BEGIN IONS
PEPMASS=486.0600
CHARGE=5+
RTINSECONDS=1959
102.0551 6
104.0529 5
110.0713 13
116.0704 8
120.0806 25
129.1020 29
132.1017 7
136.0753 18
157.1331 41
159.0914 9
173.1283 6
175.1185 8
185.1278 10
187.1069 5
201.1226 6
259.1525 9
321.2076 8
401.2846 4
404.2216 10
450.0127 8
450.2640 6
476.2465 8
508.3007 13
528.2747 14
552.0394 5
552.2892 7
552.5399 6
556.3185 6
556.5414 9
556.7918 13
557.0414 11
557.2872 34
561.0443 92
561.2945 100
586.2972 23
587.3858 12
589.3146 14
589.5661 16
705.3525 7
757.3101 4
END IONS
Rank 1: ALSRQLSSGVSEIRHTADRWR picked at isotope +1
Confidence: 0.85
Could also be: ALSRQ(deam)LSSGVSEIRHTADRWR [0.05]
Modifications: none | Molecular formula: C102H169N37O32 | Matched intensity: 33% | Species: Homo sapiens | Precursor neutral mass: 2425.264 Da (M+1 peak)
What each peak is, assuming the first:
- a2, 157.13
- y14+++, 557.29
- y15+++, 586.30
- y13+++, 528.27
- internal IRHT, 508.30
- Imm-H, 110.07
- b2, 185.13
- y9+++, 404.22
- Imm-W, 159.09
- y3++, 259.15
- y1, 175.12
- y11+++, 476.25
- y11-NH3++, 705.35
- Imm-E, 102.06
- b5, 556.32

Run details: The sample under study is from Homo sapiens. Protease: trypsin. Fragmentation was done with HCD.